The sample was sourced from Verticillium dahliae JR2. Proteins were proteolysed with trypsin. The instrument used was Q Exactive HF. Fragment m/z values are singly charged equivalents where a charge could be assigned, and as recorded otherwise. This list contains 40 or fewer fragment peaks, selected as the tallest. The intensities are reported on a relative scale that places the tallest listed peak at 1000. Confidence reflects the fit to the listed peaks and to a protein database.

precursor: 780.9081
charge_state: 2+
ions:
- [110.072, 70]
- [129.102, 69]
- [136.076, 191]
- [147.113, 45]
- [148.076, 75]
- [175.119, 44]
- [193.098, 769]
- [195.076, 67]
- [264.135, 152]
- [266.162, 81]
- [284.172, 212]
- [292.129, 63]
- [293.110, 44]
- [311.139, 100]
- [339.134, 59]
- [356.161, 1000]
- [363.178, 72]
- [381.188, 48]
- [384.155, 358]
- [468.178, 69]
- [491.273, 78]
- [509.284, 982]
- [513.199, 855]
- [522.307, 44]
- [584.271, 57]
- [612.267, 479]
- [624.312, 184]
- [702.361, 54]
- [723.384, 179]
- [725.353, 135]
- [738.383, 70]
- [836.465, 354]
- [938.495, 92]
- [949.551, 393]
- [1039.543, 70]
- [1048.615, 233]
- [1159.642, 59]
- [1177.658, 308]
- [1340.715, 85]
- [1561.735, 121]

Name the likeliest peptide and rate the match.
[Carbamidomethyl]-YYEVILVDPQHK
Certainty: 0.90
Other candidates: none

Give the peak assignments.
356.16 [a2]; 509.28 [y4]; 513.20 [b3]; 193.10 [a1]; 612.27 [b4]; 949.55 [y8]; 384.16 [b2]; 836.47 [y7]; 1177.66 [y10]; 1048.62 [y9]; 284.17 [y2]; 136.08 [imm(Y)]; 624.31 [y5]; 723.38 [y6]; 725.35 [b5]; 1340.72 [y11]; 266.16 [y2-H2O]; 491.27 [y4-H2O]; 363.18 [internal PQH]; 110.07 [imm(H)]; 129.10 [y1-H2O]; 1159.64 [y10-H2O]; 584.27 [a4]; 147.11 [y1]

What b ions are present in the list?
b2, b3, b4 and b5.